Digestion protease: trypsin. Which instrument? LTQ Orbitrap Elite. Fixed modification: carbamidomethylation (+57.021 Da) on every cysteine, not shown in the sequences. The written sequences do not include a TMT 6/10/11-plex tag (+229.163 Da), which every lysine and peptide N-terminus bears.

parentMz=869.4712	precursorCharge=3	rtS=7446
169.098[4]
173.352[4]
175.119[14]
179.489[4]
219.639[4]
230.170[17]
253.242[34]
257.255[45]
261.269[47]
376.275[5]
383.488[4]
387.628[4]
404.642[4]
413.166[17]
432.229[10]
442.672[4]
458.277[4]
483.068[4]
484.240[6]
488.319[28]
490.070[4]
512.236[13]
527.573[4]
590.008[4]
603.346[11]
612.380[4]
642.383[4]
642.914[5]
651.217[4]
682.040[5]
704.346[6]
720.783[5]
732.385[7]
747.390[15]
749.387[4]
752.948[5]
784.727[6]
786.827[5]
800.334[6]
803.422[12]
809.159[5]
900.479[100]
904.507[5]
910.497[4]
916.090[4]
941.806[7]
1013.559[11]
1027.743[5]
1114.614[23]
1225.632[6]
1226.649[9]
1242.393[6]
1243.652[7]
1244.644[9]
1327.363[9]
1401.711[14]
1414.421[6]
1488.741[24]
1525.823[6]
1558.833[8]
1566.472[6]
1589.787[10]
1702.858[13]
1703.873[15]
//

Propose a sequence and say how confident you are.
SDKDLTSGTETLPAEDVITR - 99%

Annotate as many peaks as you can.
169.098 -> PA internal; 175.119 -> y1; 230.170 -> tag ion; 413.166 -> PAED internal; 432.229 -> b2; 488.319 -> y4; 512.236 -> PAEDV internal; 603.346 -> y5; 732.385 -> y6; 803.422 -> y7; 900.479 -> y8; 904.507 -> b4; 1013.559 -> y9; 1114.614 -> y10; 1225.632 -> y11-H2O; 1226.649 -> y11-NH3; 1243.652 -> y11; 1401.711 -> y13; 1488.741 -> y14; 1589.787 -> y15; 1702.858 -> y16; 1703.873 -> y16 M+1